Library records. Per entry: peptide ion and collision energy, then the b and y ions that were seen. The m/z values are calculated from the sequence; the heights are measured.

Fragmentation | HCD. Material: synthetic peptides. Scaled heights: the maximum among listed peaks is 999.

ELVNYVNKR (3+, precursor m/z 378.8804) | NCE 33
175.12 489 y1
209.13 22 y3^2
258.67 56 y4^2
303.21 118 y2
340.20 363 y5^2
397.22 405 y6^2
417.26 753 y3
446.75 136 y7^2
516.33 999 y4
679.39 606 y5
793.43 380 y6
892.50 7 y7

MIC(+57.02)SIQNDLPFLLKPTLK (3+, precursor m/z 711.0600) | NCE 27
147.11 91 y1
245.13 316 b2
405.16 175 b3
458.30 190 y4
492.19 66 b4
528.84 281 y9^2
585.39 79 y10^2
586.39 88 y5
699.92 144 y12^2
763.95 396 y13^2
820.49 180 y14^2
864.01 481 y15^2
936.49 59 b16^2
944.02 999 y16^2
962.41 109 b8
1056.68 327 y9
1075.49 44 b9

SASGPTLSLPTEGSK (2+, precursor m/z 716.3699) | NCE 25
147.11 25 y1
159.08 94 b2
234.14 26 y2
246.11 47 b3
291.17 64 y3
303.13 41 b4
420.21 27 y4
501.23 37 b6
521.26 19 y5
565.31 380 y11^2
593.82 232 y12^2
614.31 111 b7
618.31 726 y6
637.34 283 y13^2
672.85 23 y14^2
701.35 77 b8
731.39 352 y7
814.43 111 b9
818.43 999 y8
931.51 168 y9
1032.56 64 y10
1129.61 232 y11
1141.57 25 b12
1186.63 123 y12
1273.66 93 y13

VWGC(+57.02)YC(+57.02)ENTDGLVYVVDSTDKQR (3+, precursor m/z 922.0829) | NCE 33
175.12 436 y1
286.15 378 b2
431.27 458 y3
605.81 158 y10^2
734.38 472 y6
849.41 647 y7
905.45 355 y16^2
948.47 999 y8
1047.54 632 y9
1131.52 211 y19^2
1210.61 701 y10
1309.67 494 y11

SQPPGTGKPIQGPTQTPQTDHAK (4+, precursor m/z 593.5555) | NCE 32
147.11 67 y1
216.10 791 b2
218.15 64 y2
313.15 53 b3
355.21 132 y3
398.70 568 y7^2
449.22 56 y8^2
470.23 57 y13^3
470.24 57 y4
540.28 112 y15^3
571.28 179 y5
612.30 73 y11^2
640.82 93 y12^2
687.02 197 y20^3
699.34 131 y6
704.84 28 y13^2
719.37 888 y21^3
796.39 999 y7
809.91 31 y15^2
897.44 191 y8
902.47 58 y17^2
981.51 38 y19^2
1025.50 56 y9
1030.03 99 y20^2
1126.55 40 y10
1223.60 56 y11
1280.62 78 y12
1618.82 21 y15

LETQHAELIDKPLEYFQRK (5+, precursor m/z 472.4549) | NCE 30
147.11 203 y1
216.14 72 y3^2
243.13 241 b2
289.67 112 y4^2
360.87 115 y8^3
371.21 275 y5^2
431.27 344 y3
435.73 81 y6^2
472.24 450 b4
492.27 131 y7^2
517.30 150 y12^3
540.80 999 y8^2
578.34 370 y4
604.84 255 y9^2
609.30 83 b5
629.68 469 y15^3
662.36 474 y10^2
680.34 221 b6
688.36 63 b12^2
706.04 88 y17^3
718.90 290 y11^2
741.40 245 y5
775.44 121 y12^2
809.38 114 b7
839.96 110 y13^2
870.45 230 y6
983.53 85 y7
1080.58 303 y8

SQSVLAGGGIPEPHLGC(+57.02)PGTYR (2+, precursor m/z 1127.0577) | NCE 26
175.12 55 y1
338.18 46 y2
593.30 171 y5
692.33 41 y12^2
757.38 132 b9
810.36 162 y7
834.40 57 y16^2
869.92 43 y17^2
870.47 173 b10
923.44 50 y8
926.46 48 y18^2
1019.51 61 y20^2
1096.56 51 b12
1157.55 368 y10
1383.65 999 y12
1443.76 62 b15
1610.77 57 y15
1660.81 53 b17
1667.80 136 y16
1738.83 122 y17

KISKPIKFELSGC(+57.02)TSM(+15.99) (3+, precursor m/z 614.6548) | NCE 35
166.05 999 y1
242.19 59 b2
253.09 463 y2
329.22 61 b3
354.13 39 y3
398.28 31 b7^2
457.31 123 b4
471.81 15 b8^2
536.33 34 b9^2
554.37 30 b5
588.26 13 y10^2
592.87 37 b10^2
636.39 32 b11^2
664.90 78 b12^2
667.45 51 b6
744.92 28 b13^2
795.55 13 b7
942.61 15 b8
1071.66 21 b9
1184.74 12 b10
1328.79 9 b12

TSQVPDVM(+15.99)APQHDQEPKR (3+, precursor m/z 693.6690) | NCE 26
175.12 20 y1
189.09 16 b2
317.15 104 b3
400.27 17 y3
416.21 91 b4
567.79 12 y9^2
603.30 8 y10^2
657.37 18 y5
676.82 17 y11^2
726.36 66 y12^2
783.87 25 y13^2
832.40 999 y14^2
881.93 130 y15^2
945.96 27 y16^2
1134.57 37 y9
1352.64 5 y11

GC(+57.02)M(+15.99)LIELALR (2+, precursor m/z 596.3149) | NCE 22
175.12 165 y1
218.06 393 b2
288.20 201 y2
359.24 289 y3
365.09 415 b3
472.32 291 y4
478.18 418 b4
487.79 462 y8^2
567.80 166 y9^2
591.26 406 b5
601.37 999 y5
714.45 707 y6
720.31 121 b6
827.53 538 y7
833.39 138 b7
904.43 120 b8
974.57 600 y8
1017.51 59 b9

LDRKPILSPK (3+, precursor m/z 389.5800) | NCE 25
147.11 307 y1
166.10 11 y3^2
222.64 21 y4^2
229.12 136 b2
244.17 840 y2
257.16 111 b4^2
305.69 366 b5^2
327.71 646 y6^2
331.20 500 y3
362.23 631 b6^2
385.22 103 b3
418.77 241 b7^2
444.28 835 y4
462.29 706 b8^2
469.81 343 y8^2
510.81 343 b9^2
513.31 819 b4
527.32 999 y9^2
557.37 298 y5
610.37 257 b5
654.42 235 y6
723.45 141 b6
782.51 12 y7
836.54 54 b7
923.57 58 b8

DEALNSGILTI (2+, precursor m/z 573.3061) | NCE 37
132.10 533 y1
233.15 965 y2
245.08 999 b2
316.11 783 b3
346.23 42 y3
429.20 109 b4
543.24 35 b5
630.27 34 b6
687.29 123 b7
800.38 72 b8

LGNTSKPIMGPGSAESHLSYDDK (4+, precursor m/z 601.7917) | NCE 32
147.11 290 y1
171.11 363 b2
262.14 999 y2
285.16 141 b3
349.70 31 b7^2
377.17 222 y3
386.20 87 b4
439.21 69 y7^2
469.21 354 y13^3
473.24 51 b5
482.72 138 y8^2
540.23 161 y4
547.24 39 y9^2
582.76 113 y10^2
601.95 71 y17^3
626.28 192 y11^2
627.26 573 y5
644.64 44 y18^3
654.79 426 y12^2
698.38 117 b7
703.32 680 y13^2
707.34 27 y20^3
731.83 604 y14^2
740.35 367 y6
745.35 59 y21^3
764.36 137 y22^3
797.35 246 y15^2
811.47 187 b8
832.91 24 b17^2
853.89 44 y16^2
877.41 185 y7
902.41 364 y17^2
942.51 62 b9
964.44 270 y8
966.46 42 y18^2
999.53 82 b10
1009.98 33 y19^2
1093.48 156 y9
1164.52 135 y10
1251.55 79 y11
1308.57 113 y12
1405.62 83 y13
1462.64 81 y14
1593.68 32 y15

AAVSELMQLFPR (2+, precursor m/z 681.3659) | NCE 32
143.08 208 b2
175.12 162 y1
242.15 223 b3
272.17 663 y2
329.18 76 b4
419.24 491 y3
458.22 74 b5
532.32 217 y4
571.31 70 b6
660.38 367 y5
702.35 54 b7
791.42 755 y6
904.51 578 y7
943.49 38 b9
1033.55 305 y8
1120.58 999 y9
1219.65 129 y10